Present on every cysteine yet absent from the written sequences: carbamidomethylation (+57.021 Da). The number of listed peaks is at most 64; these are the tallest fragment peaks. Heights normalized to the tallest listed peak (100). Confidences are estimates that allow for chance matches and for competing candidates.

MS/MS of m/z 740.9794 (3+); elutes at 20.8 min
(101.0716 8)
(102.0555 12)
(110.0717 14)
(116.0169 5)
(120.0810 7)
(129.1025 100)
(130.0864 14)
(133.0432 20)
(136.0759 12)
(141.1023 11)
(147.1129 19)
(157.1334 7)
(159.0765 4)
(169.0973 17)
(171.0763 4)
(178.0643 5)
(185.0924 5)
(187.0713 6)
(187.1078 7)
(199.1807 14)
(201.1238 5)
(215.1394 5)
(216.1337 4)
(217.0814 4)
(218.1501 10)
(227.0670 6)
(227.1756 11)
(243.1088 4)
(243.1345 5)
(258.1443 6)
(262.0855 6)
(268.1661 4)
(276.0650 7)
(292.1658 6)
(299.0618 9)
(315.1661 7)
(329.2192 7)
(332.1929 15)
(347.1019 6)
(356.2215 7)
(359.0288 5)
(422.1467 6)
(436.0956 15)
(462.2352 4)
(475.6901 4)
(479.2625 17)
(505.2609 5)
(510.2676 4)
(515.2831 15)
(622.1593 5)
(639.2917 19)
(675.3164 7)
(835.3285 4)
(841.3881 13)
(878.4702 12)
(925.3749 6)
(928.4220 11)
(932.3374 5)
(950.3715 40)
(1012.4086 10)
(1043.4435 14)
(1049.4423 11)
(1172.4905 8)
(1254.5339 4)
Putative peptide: KSLGECCDVEDSTTCFNAK
Confidence in the match: near certain
Other candidates: none close
Mass error: +1.4 ppm
Intensity explained: 63%
Bond coverage: 14 of 18
From protein: Vitamin D-binding protein (GC, P02774)
Taxon: Homo sapiens
Neutral mass: 2219.916 Da
Residues whose order the peaks leave open: K1-S2, G4-E5, C7-D8
Assigned peaks: {"y1": 147.1129, "y2": 218.1501, "y3": 332.1929, "y4": 479.2625, "y5": 639.2917, "y7": 841.3881, "y8": 928.4220, "y9": 1043.4435, "y10": 1172.4905, "b2": 216.1337, "b3": 329.2192, "b5": 515.2831, "b5++": 258.1443, "b6": 675.3164, "b8": 950.3715, "b8++": 475.6901, "b9": 1049.4423, "y1-H2O": 129.1025, "y1-NH3": 130.0864, "y2-NH3": 201.1238, "y3-NH3": 315.1661, "y4-NH3": 462.2352, "y11-NH3": 1254.5339, "internal-GEC": 347.1019, "internal-CFN": 422.1467, "internal-CCD": 436.0956, "immonium E": 102.0555, "immonium F": 120.0810, "immonium C(cam)": 133.0432}

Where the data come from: This sample is of Homo sapiens origin. Primary blood mononuclear cells from several donors were inflammatory stimulated, and the secreted proteins in the supernatant were analysed. Supernatant of stimulated PBMCs, analysed by LC-MS/MS on a Q Exactive; technical injections a and b per donor. Sample conditions: material: PBMC supernatant (secretome). Acquired with HCD fragmentation.